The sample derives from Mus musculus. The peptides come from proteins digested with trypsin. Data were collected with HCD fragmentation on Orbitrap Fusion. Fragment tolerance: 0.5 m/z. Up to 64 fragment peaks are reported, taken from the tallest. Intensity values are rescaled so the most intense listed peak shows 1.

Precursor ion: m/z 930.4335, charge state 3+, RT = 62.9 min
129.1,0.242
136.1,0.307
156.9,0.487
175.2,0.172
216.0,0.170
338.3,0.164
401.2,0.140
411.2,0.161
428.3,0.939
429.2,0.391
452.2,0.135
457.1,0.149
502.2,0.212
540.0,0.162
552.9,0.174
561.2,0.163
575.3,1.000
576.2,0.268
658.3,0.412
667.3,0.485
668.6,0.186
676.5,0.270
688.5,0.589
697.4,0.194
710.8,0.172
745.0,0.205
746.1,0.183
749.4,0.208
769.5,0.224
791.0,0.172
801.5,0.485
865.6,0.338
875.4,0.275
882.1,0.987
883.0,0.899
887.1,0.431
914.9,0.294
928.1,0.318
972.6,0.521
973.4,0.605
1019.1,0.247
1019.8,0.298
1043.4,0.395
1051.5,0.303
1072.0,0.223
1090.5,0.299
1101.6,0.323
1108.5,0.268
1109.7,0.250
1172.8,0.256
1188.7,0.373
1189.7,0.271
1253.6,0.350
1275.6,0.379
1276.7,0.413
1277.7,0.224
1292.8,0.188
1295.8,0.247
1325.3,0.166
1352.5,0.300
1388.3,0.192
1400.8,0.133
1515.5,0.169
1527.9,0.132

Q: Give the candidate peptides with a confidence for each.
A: QASRESTDGSMNSYSSEGNLIFPGVR - 99%

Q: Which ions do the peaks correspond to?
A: {"imm Y": 136.1, "y1+": 175.2, "y4-NH3+": 411.2, "y4+": 428.3, "y5+": 575.3, "y5+ M+1": 576.2, "b13-H2O++": 667.3, "b13++": 676.5, "y6+": 688.5, "y13-H2O++": 710.8, "y7+": 801.5, "b8+": 875.4, "y9+": 972.6, "b20++": 1051.5, "y10+": 1101.6, "y11+": 1188.7, "y11+ M+1": 1189.7, "y12+": 1275.6, "y24++": 1295.8}

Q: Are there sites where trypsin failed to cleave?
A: The missed-cleavage count is 1, with no cut after R4.

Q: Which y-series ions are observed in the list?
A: y1, y4, y5, y6, y7, y9, y10, y11, y12 and y24.

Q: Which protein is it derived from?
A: Regulating synaptic membrane exocytosis protein 2 (Rims2, Q9EQZ7), residues 1322 to 1347.